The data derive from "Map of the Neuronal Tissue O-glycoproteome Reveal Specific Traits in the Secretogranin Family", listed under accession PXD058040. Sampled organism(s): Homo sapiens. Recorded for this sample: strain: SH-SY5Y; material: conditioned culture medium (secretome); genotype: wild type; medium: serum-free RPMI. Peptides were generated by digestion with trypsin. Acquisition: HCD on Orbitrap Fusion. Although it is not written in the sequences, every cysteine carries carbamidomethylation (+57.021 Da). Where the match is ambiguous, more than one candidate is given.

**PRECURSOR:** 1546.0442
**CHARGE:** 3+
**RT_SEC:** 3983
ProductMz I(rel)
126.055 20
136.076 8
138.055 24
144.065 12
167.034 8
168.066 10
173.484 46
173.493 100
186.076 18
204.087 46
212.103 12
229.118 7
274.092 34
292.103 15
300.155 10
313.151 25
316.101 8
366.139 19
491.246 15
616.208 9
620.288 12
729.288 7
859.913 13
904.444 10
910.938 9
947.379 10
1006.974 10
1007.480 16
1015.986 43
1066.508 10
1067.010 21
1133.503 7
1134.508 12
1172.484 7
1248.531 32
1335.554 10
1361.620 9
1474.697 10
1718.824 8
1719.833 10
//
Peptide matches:
* VEAIDGDCSPQYSQICYYEILTPNTPFLIDNDGNIENTEK - 90%
PTMs: only the fixed ones
Formula: C201H303N49O73S2
Calculated monoisotopic mass: 4635.0945 Da
Mass error: +3.5 ppm
Organism: Homo sapiens
Order not shown by the fragments: V1-E2, I4-S9, P10-Q11, S13-L21, P23-T25, P26-F27, N31-D32, G33-I35, N37-K40
Assigned peaks:
  136.076 immonium Y
  229.118 b2
  300.155 b3
  313.151 internal SPQ
  491.246 y4
  616.208 internal CYYE
  620.288 y5
  859.913 y15^2
  904.444 y8
  947.379 b9
  1006.974 y18-H2O^2
  1007.480 y18-NH3^2
  1015.986 y18^2
  1066.508 y19^2
  1067.010 y19^2+i
  1133.503 y10
  1172.484 b11
  1248.531 y11
  1335.554 b12
  1361.620 y12
  1474.697 y13
  1718.824 y15
  1719.833 y15+i